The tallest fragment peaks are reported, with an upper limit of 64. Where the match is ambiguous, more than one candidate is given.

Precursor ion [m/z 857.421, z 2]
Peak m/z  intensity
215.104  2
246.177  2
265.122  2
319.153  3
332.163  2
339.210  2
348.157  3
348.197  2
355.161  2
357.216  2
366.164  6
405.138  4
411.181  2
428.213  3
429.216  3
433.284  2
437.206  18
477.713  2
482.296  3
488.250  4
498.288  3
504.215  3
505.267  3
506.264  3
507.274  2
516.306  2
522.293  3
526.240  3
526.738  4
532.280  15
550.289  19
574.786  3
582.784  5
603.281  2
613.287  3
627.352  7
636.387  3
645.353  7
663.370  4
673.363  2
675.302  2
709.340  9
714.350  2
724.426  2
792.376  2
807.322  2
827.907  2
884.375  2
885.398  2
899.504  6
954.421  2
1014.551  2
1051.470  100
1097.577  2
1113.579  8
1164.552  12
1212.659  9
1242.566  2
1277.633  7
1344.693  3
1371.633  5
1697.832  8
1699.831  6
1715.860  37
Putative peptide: TTYALLPAC[Propionamide]GPHGDAR
Posterior probability: 0.90
Elemental formula: C74H116N22O23S
Bonds covered: 6 of 15
Precursor neutral mass: 1712.827 Da
Order taken from the database: T1-Y3, A8-C9, G10-R16
Fragment annotation: [(709.340, "y7"), (954.421, "y9"), (477.713, "y9++"), (1051.470, "y10"), (526.240, "y10++"), (1164.552, "y11"), (582.784, "y11++"), (1277.633, "y12"), (366.164, "b3"), (437.206, "b4"), (550.289, "b5"), (663.370, "b6"), (348.157, "b3-H2O"), (532.280, "b5-H2O"), (645.353, "b6-H2O"), (522.293, "a5")]

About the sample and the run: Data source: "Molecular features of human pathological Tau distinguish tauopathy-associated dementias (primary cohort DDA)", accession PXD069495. This sample is of Homo sapiens origin. Experimental condition: material: cerebral cortex; clinical group: chronic traumatic encephalopathy; extract: sarkosyl-insoluble fraction. enzyme=trypsin. The mass spectrometer used for acquisition was timsTOF Pro.